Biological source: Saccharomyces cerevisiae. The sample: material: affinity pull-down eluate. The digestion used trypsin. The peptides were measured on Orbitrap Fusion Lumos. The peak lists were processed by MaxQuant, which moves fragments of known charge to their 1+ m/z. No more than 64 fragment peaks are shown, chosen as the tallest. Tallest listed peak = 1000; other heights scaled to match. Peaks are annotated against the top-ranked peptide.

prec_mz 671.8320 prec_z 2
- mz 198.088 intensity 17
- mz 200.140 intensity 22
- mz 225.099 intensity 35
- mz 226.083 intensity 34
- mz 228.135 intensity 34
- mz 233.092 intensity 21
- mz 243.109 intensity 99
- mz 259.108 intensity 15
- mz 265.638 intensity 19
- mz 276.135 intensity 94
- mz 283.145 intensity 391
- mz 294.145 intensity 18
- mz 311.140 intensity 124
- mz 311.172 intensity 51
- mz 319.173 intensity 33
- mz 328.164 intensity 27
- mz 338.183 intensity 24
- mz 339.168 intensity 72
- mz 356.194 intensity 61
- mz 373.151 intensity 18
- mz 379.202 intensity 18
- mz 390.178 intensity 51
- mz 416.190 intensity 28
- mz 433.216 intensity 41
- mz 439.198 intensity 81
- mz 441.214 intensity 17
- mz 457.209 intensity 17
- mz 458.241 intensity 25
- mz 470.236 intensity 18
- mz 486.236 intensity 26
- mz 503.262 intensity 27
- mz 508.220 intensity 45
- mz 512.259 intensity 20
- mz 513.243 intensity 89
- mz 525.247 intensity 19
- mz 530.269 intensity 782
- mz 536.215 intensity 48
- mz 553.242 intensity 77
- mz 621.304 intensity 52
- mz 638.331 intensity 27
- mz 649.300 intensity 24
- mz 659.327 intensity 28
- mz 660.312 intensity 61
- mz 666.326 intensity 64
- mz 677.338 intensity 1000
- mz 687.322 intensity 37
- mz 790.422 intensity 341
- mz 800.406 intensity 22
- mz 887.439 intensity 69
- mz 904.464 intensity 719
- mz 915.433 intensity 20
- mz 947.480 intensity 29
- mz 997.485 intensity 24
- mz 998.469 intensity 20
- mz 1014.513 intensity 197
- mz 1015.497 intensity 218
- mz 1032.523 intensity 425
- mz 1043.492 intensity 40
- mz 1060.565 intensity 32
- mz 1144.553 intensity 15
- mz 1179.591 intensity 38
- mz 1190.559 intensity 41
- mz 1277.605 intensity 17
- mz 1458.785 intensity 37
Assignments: 200.140: internal NI-CO, 228.135: internal NI, 243.109: internal QN, 265.638: y5++, 276.135: internal FQ, 283.145: a2, 311.140: b2, 319.173: y3, 356.194: internal QNI, 390.178: internal FQN, 416.190: y4-NH3, 433.216: y4, 439.198: b3, 503.262: internal FQNI, 512.259: y5-H2O, 513.243: y5-NH3, 525.247: a4, 530.269: y5, 536.215: b4-NH3, 553.242: b4, 638.331: a5, 649.300: b5-NH3, 659.327: y6-H2O, 660.312: y6-NH3, 666.326: b5, 677.338: y6, 790.422: y7, 887.439: y8-NH3, 904.464: y8, 1014.513: y9-H2O, 1015.497: y9-NH3, 1032.523: y9, 1179.591: y10
Candidates, best first:
1. YFQNIFPNGSR [99%]
Calculated mass: 1341.6466 Da
Precursor error: +2.1 ppm
Cleavages seen: 8 of 10
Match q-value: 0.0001
Protein: Urea amidolyase (DUR1,2, P32528)
Residues: 455-465
Organism: Saccharomyces cerevisiae
Neutral mass: 1341.649 Da
Residues the ladder does not order: G9-R11